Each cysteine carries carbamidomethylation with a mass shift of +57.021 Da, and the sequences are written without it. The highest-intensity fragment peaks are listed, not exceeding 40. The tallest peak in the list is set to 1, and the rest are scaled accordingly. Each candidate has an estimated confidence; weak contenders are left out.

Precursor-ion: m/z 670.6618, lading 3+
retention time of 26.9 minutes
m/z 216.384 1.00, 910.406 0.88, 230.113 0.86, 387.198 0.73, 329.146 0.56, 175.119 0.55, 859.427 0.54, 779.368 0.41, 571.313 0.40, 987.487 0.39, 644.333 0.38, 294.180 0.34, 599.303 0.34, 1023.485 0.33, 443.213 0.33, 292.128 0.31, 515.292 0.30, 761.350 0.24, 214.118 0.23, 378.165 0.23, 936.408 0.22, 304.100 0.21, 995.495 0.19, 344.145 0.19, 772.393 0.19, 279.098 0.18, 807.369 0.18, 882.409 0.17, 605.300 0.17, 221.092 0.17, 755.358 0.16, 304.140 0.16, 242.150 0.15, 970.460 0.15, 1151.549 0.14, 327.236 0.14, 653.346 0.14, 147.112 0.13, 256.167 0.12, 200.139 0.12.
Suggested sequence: ERYGVSSMIQSQEKPDR (prob. 0.99)
Molecular formula: C83H136N26O30S
Calculated mass: 2008.9636 Da
Precursor error: -0.0 ppm
Bonds covered: 10 of 16
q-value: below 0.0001
Protein: Aspartate--tRNA ligase, cytoplasmic (DARS1, Q3SYZ4)
Location: 27-43
Taxon: Bos taurus
Neutral mass: 2008.964 Da
Residues whose order the peaks leave open: E1-V5, P15-D16
Peak annotations: 910.406 b8; 387.198 y3; 175.119 y1; 859.427 y7; 779.368 b7; 987.487 y8; 644.333 y5; 1023.485 b9; 515.292 y4; 761.350 b7-H2O; 995.495 a9; 772.393 y6; 882.409 a8; 605.300 b5; 221.092 internal-YG; 755.358 y6-NH3; 242.150 internal-IQ; 970.460 y8-NH3; 1151.549 b10

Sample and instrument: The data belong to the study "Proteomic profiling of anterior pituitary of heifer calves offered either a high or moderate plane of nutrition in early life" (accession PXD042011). The analysed material came from Bos taurus. Sample conditions: material: anterior pituitary; treatment: high plane of nutrition; time: 21 weeks of age. Protein cleavage by trypsin. MS2 spectra: HCD, acquired on Q Exactive HF.